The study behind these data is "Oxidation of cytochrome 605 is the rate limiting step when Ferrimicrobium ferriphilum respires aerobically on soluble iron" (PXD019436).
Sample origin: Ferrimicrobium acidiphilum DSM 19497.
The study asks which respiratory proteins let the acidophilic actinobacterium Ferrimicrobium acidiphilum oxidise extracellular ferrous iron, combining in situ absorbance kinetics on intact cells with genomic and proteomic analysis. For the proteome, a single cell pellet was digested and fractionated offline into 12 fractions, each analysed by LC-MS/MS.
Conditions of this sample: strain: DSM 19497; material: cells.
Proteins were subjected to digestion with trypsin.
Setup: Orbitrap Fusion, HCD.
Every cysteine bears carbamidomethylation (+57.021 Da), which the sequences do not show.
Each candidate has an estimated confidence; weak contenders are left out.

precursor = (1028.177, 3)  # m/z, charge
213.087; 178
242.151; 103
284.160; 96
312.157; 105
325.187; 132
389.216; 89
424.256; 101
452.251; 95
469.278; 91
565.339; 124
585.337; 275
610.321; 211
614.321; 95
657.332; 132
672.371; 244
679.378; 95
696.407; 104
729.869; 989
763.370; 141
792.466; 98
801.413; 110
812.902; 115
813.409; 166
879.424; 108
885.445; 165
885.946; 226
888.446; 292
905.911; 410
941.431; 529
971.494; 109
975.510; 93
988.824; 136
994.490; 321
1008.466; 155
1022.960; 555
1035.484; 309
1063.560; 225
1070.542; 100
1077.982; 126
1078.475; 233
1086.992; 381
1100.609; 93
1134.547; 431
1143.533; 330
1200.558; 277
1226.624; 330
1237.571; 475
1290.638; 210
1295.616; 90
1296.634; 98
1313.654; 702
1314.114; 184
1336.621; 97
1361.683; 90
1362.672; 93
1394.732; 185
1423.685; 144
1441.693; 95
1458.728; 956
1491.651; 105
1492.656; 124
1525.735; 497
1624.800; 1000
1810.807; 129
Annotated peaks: {"389.22": "y3 +NQK", "585.34": "y5 +PV", "672.37": "y6 +S", "801.41": "y7 +E", "888.45": "y8 +S", "1035.48": "y9 +M(+15.99)", "1134.55": "y10 +V", "1290.64": "y12 +GV", "1361.68": "y13 +A", "1458.73": "y14 +P", "729.87": "y14++", "885.45": "y17++ +PDV", "1063.56": "b9", "1226.62": "b10 +Y", "1313.65": "b11 +S", "657.33": "b11++", "1525.74": "b13 +PD", "763.37": "b13++", "1624.80": "b14 +V", "812.90": "b14++", "1394.73": "y14-CH4SO", "1441.69": "y14-NH3", "1296.63": "b11-NH3", "213.09": "int. PD", "284.16": "int. SPV", "312.16": "int. PDV", "325.19": "int. VPAG", "424.26": "int. PAGVV", "813.41": "b14++ 13C", "885.95": "y17++ 13C"}
Candidate: GFLVRPTYEYSPDVPAGVVM(+15.99)SESPVNQK, confident
PTMs: oxidation on M20 | Formula: C138H212N34O44S | Calculated mass: 3081.5117 Da | Backbone bonds with an ion: 14 of 27 | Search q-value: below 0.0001 | Protein's organism: Ferrimicrobium acidiphilum | Stretches of unproven order: G1-E9, P12-D13, G17-V18, P24-V25, N26-K28